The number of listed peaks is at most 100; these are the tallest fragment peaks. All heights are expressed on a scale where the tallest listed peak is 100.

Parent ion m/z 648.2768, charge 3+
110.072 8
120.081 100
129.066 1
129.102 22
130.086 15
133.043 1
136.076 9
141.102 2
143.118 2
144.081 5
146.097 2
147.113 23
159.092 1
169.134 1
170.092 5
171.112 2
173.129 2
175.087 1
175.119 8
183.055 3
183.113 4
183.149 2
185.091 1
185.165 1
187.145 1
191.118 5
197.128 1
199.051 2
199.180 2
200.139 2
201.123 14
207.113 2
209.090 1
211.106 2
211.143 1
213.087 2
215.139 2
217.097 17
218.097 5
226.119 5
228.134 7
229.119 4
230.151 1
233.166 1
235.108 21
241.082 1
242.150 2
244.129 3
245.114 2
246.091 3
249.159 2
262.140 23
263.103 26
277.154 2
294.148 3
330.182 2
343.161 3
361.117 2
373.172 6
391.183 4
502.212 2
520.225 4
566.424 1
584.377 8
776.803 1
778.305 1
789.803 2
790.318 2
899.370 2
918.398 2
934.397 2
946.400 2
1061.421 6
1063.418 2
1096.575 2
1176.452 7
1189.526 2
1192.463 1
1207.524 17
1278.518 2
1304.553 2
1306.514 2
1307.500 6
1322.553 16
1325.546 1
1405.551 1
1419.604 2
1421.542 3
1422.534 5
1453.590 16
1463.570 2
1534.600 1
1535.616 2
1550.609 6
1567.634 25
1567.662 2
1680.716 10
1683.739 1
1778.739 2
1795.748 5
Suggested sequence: FDINMDC(+57.02)LREEEEDK (very high)
Monoisotopic mass: 1941.8084 Da
Precursor error: +0.1 ppm
Explained intensity: 67%
Bonds covered: 11 of 14
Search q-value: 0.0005
Protein's organism: Spodoptera frugiperda
Interpreted peaks: y1 (147.113), y2 (262.140), y3 (391.183), y4 (520.225), y6 (778.305), y9 (1207.524), y10 (1322.553), y11 (1453.590), y12 (1567.634), y13 (1680.716), y14 (1795.748), b2 (263.103), y1-H2O (129.102), y1-NH3 (130.086), y2-H2O (244.129), y2-NH3 (245.114), y3-H2O (373.172), y4-H2O (502.212), y9-H2O (1189.526), y10-H2O (1304.553), y12-NH3 (1550.609), b12-NH3 (1535.616), a2 (235.108), IN-CO internal (200.139), DI-CO internal (201.123), NM-CO internal (218.097), IN internal (228.134), DI internal (229.119), NM internal (246.091), DIN internal (343.161), NMD internal (361.117), immonium F (120.081), immonium C(cam) (133.043)

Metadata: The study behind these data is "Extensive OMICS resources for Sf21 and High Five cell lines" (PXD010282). The study covers Spodoptera frugiperda and Trichoplusia ni. The sample: strain: Sf21; material: cells; extract: tryptic peptides, high pH reversed-phase prefractionated; method: MaxQuant Andromeda peak list, HCD FTMS. The peptides come from proteins digested with trypsin. The software merged each recognised isotope cluster into one peak at charge 1.